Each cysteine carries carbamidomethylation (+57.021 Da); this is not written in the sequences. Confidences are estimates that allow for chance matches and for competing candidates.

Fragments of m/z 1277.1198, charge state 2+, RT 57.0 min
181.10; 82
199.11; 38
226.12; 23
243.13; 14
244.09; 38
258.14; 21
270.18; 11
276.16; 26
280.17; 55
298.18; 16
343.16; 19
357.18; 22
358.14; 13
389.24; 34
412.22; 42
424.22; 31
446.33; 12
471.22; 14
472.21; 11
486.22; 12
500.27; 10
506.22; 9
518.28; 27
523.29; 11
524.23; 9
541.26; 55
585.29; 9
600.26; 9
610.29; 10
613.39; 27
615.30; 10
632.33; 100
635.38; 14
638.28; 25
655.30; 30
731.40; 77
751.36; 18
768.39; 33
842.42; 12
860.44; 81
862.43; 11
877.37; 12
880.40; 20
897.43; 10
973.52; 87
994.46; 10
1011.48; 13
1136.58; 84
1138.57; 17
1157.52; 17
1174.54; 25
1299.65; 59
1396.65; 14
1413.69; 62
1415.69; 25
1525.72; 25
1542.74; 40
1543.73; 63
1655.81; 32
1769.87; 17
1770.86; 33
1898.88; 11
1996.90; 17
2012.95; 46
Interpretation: [Carbamyl]-SIPTVNENLENYYLEVNELEK (0.60)
Measured neutral mass: 2552.225 Da
Peak assignments: y5+ at 632.33; y8+ at 973.52; y9+ at 1136.58; PT-H2O internal at 181.10; y7+ at 860.44; y6+ at 731.40; y12+ M+1 at 1543.73; y11+ at 1413.69; y10+ at 1299.65; PTV-H2O internal at 280.17; PTVNE internal at 541.26; y16+ at 2012.95; PTVN internal at 412.22; y12+ at 1542.74; NE internal at 244.09; PT internal at 199.11; y3+ at 389.24; y14+ M+1 at 1770.86; y13+ at 1655.81; b4-H2O+ at 424.22; PTVNEN internal at 655.30; y4+ at 518.28; y2+ at 276.16; y12-NH3+ at 1525.72; b2-H2O+ at 226.12; ENL internal at 357.18; y2-H2O+ at 258.14; b8-H2O+ at 880.40; VNE internal at 343.16; y14+ at 1769.87; PTV internal at 298.18; y11-NH3+ at 1396.65; LE internal at 243.13; NENL internal at 471.22; NEN internal at 358.14; ENLE internal at 486.22; y7-H2O+ at 842.42; b5-H2O+ at 523.29; y15+ at 1898.88; EVNE internal at 472.21; y5-NH3+ at 615.30; y4-H2O+ at 500.27

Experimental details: Sample organism: Mus musculus. Recorded for this sample: strain: C57BL/6; material: knee joint cartilage; health: osteoarthritis (anterior cruciate ligament transection). Digested with trypsin. Measurements were performed with Q Exactive HF as the instrument.